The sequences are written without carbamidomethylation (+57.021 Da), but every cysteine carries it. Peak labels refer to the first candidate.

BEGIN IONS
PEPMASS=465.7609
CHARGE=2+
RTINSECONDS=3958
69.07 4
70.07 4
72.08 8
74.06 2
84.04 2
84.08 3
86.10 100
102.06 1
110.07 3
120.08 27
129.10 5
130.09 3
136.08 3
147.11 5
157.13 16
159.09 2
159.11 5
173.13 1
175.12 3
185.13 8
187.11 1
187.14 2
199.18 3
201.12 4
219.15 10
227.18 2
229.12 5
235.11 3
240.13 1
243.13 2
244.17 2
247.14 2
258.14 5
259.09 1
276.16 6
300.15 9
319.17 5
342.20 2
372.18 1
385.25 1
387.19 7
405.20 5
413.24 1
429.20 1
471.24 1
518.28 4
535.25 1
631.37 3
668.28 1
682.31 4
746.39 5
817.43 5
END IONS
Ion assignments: 147.11 y1 +K | 276.16 y2 +E | 405.20 y3 +E | 518.28 y4 +I | 631.37 y5 +L | 746.39 y6 +D | 817.43 y7 +A | 185.13 b2 +IA | 300.15 b3 +D | 413.24 b4 +L | 129.10 y1-18 | 130.09 y1-17 | 258.14 y2-18 | 387.19 y3-18 | 157.13 a2 | 385.25 a4 | 199.18 int. LI-28 | 201.12 int. DL-28 | 227.18 int. LI | 229.12 int. DL | 243.13 int. IE | 259.09 int. EE | 342.20 int. DLI | 372.18 int. IEE | 471.24 int. DLIE | 84.04 imm. E-18 | 84.08 imm. K-17 | 86.10 imm. L/I | 102.06 imm. E
Sequence: IADLIEEK
Estimated confidence: 0.99
Modifications: none; Molecular formula: C41H71N9O15; Calculated mass: 929.5070 Da; Cleavages seen: 7 of 7; Order taken from the database: none

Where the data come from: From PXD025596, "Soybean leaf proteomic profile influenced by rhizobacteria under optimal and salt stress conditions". This sample is of Glycine max origin. The enzyme used for digestion was trypsin. Spectrometer: Q Exactive HF.